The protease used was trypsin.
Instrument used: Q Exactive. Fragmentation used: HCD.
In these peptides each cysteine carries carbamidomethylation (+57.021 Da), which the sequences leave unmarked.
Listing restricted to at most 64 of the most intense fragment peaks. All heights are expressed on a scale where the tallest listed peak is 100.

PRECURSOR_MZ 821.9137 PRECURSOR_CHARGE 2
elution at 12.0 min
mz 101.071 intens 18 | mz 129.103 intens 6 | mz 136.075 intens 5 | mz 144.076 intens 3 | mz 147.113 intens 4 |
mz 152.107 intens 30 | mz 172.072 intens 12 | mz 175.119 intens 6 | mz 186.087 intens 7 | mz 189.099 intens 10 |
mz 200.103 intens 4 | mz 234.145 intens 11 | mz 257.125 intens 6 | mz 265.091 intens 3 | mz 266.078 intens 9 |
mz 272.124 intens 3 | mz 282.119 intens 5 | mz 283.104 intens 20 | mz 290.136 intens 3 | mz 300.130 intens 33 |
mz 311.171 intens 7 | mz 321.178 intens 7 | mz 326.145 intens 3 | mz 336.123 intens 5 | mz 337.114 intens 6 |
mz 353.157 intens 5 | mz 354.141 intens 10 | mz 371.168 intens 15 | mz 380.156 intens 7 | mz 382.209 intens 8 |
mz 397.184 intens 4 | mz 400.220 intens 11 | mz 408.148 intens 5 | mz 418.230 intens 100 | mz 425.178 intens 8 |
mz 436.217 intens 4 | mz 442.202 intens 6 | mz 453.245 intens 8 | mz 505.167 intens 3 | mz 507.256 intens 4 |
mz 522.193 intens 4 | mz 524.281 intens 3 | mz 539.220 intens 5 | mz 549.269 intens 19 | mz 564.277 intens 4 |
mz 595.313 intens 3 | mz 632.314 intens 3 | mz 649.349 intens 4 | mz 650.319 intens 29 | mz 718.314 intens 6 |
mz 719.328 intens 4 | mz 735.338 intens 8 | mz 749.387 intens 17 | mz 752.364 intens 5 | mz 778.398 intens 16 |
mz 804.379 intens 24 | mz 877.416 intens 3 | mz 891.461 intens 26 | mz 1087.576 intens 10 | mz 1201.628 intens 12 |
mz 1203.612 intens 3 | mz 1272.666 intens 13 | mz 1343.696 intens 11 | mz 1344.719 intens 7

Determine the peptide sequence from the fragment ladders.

At charge 2+, a precursor m/z of 821.9137 gives a neutral mass of 1641.813 Da.

Beginning at water plus a proton (19.018), read the y ions from the C-terminus:
y1 147.113: +128.095 = K
y2 234.145: +87.032 = S
y3 321.178: +87.033 = S
y4 418.230: +97.052 = P
y5 549.269: +131.039 = M
y6 650.319: +101.050 = T
y7 749.387: +99.068 = V
y9 891.461: +142.074 = maybe A + A
y? 1087.576: +196.115 = possibly P + V
y? 1201.628: +114.052 = N
y? 1272.666: +71.038 = A
y? 1343.696: +71.030 = A
MH+ exceeds the last y ion by 299.12, corresponding to unidentified residues

b ladder from the N-terminus, baseline proton = 1.007:
b2 172.072: +171.065 = possibly G + N
b3 300.130: +128.058 = Q
b4 371.168: +71.038 = A
b5 442.202: +71.034 = A
b? 752.364: +310.162 = unidentified residues

The steps fix [171.065 Da]QAAN[196.115 Da][142.074 Da]VTMPSSK, where a mass stands for residues that they leave open.

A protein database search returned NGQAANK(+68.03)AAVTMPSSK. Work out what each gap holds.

The gap of 171.065 is NG, calculated 171.064.
The gap of 196.115 is K(+68.03), calculated 196.121.
The gap of 142.074 is AA, calculated 142.074.
The whole peptide comes to 1641.814 Da, against 1641.813 measured.

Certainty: very high, 99%
Matched peaks: 101.071 is Q immonium | 129.103 is y1-H2O | 144.076 is a2 | 147.113 is y1 | 172.072 is b2 | 186.087 is GQ internal | 200.103 is QA internal | 234.145 is y2 | 257.125 is GQA internal | 272.124 is PSS internal | 282.119 is b3-H2O | 283.104 is b3-NH3 | 300.130 is b3 | 311.171 is NK(+68.03) internal | 321.178 is y3 | 353.157 is b4-H2O | 354.141 is b4-NH3 | 371.168 is b4 | 382.209 is ANK(+68.03) internal | 400.220 is y4-H2O | 418.230 is y4 | 425.178 is b5-NH3 | 442.202 is b5 | 453.245 is AANK(+68.03) internal | 539.220 is b6-NH3 | 549.269 is y5 | 632.314 is y6-H2O | 650.319 is y6 | 735.338 is b7-NH3 | 749.387 is y7 | 752.364 is b7 | 877.416 is b9-NH3 | 891.461 is y9 | 1087.576 is y10 | 1201.628 is y11 | 1272.666 is y12 | 1343.696 is y13